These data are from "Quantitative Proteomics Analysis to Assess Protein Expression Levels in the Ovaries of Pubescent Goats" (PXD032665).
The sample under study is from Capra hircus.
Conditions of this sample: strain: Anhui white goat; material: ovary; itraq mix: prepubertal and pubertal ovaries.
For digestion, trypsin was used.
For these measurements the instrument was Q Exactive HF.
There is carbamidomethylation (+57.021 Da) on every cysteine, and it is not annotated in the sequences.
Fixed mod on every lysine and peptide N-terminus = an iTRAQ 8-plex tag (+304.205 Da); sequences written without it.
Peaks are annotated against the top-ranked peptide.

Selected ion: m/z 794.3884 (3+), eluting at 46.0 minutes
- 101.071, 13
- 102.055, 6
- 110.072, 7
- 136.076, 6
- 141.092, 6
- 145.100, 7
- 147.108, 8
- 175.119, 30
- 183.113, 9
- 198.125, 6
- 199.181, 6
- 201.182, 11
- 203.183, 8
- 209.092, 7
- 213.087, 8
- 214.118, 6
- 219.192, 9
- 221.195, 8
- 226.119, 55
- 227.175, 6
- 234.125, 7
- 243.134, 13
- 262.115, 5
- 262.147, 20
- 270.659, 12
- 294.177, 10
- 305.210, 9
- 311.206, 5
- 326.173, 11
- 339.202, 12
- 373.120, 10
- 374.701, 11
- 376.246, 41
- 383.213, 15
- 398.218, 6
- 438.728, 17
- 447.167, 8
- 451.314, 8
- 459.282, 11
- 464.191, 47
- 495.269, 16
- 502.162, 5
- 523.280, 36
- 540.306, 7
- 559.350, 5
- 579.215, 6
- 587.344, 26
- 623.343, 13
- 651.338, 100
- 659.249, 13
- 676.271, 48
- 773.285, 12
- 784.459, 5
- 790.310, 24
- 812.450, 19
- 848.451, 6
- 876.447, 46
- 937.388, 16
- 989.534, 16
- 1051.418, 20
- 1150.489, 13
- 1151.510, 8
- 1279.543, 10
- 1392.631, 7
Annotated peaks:
* 101.071 = imm(Q)
* 102.055 = imm(E)
* 175.119 = y1
* 198.125 = int QP-CO
* 199.181 = int IL-CO
* 213.087 = int PD
* 214.118 = int VN
* 226.119 = int QP
* 227.175 = int IL
* 243.134 = int LE
* 262.115 = int NF
* 305.210 = tag ion
* 339.202 = int PQI
* 376.246 = b1
* 447.167 = y3-NH3
* 459.282 = b2-CH4SO
* 464.191 = y3
* 502.162 = int PDCE
* 523.280 = b2
* 579.215 = y4
* 587.344 = b3-CH4SO
* 623.343 = a3
* 651.338 = b3
* 659.249 = y5-NH3
* 676.271 = y5
* 773.285 = y6-NH3
* 790.310 = y6
* 812.450 = b5-CH4SO
* 848.451 = a5
* 876.447 = b5
* 937.388 = y7
* 989.534 = b6
* 1051.418 = y8
* 1150.489 = y9
* 1279.543 = y10
* 1392.631 = y11
Proposed sequence: AM[Oxidation]QPQILEVNFNPDCER
Match confidence: high, 99%
Elemental formula: C94[13C]7H161N28[15N]O33S2 | Theoretical neutral mass: 2380.1458 Da | Mass error: -1.0 ppm | Backbone bonds with an ion: 14 of 16